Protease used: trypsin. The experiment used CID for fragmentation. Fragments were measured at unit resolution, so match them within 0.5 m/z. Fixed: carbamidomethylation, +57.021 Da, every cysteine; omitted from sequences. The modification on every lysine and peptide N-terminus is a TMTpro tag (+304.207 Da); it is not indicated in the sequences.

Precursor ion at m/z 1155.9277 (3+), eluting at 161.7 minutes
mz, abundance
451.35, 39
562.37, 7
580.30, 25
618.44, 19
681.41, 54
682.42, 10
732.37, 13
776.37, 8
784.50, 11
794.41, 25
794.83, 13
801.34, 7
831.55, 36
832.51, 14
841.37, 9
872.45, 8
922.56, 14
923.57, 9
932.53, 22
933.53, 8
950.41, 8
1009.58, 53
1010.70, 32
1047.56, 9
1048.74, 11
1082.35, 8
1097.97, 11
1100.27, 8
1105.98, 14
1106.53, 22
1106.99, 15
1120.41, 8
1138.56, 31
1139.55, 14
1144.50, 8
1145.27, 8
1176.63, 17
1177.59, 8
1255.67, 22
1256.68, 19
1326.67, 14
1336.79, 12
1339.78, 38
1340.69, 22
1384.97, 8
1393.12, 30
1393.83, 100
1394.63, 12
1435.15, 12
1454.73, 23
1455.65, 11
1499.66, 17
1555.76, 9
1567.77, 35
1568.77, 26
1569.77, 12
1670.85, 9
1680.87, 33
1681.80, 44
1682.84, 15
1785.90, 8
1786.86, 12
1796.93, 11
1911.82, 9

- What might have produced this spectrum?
  TVLNVTDEYDLLDDGGDAVFSQLTEK
Posterior probability: 99%

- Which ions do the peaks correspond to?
  451.35,y1
580.30,y2
681.41,y3
794.41,y4
922.56,y5
1009.58,y6
1255.67,y8
1326.67,y9
1555.76,y12
1670.85,y13
1785.90,y14
950.41,y15++
618.44,b3
732.37,b4
831.55,b5
932.53,b6
1047.56,b7
1176.63,b8
1339.78,b9
1454.73,b10
1567.77,b11
784.50,b11++
1680.87,b12
1106.53,b18++
1336.79,b22++
1393.12,b23++
562.37,y2-H2O
776.37,y4-H2O
682.42,y3 iso1
832.51,b5 iso1
923.57,y5 iso1
933.53,b6 iso1
1010.70,y6 iso1
1177.59,b8 iso1
1256.68,y8 iso1
1340.69,b9 iso1
1455.65,b10 iso1
1568.77,b11 iso1